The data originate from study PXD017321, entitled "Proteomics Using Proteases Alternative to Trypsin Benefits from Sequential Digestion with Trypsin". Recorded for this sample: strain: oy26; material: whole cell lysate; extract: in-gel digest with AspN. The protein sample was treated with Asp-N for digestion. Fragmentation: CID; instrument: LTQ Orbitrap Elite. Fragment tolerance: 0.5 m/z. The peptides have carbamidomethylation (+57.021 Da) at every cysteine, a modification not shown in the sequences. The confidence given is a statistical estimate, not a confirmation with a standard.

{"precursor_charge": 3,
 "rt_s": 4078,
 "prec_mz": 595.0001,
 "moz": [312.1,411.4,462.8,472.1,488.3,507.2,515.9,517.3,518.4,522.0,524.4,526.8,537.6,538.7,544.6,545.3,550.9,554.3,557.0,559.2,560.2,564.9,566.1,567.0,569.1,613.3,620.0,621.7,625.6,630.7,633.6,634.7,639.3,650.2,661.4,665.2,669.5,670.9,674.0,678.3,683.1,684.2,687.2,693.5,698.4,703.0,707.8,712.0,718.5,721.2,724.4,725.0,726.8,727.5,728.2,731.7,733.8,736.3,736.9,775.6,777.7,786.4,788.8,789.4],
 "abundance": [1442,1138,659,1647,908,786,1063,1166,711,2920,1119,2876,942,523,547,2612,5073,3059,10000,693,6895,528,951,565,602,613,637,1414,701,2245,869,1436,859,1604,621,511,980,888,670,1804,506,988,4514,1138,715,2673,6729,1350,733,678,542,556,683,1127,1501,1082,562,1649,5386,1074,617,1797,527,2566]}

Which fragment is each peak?
312.1 → b3
411.4 → b4
488.3 → y8^2
507.2 → y4
524.4 → b5
557.0 → y15^3
560.2 → b15^3
639.3 → b12^2
687.2 → y12^2
707.8 → b13^2
736.9 → y13^2

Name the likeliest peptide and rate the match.
DPVVLGKVRAIQHYTS, near certain, 99%

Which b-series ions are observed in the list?
b3, b4, b5, b12, b13 and b15.

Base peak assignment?
m/z 557.0 is y15^3: the last 15 residues (PVVLGKVRAIQHYTS), charge 3+.

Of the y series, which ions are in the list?
y4, y8, y12, y13 and y15.

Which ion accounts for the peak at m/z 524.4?
The peak at m/z 524.4 is the ion b5, which here means the first 5 residues (DPVVL), charge 1+.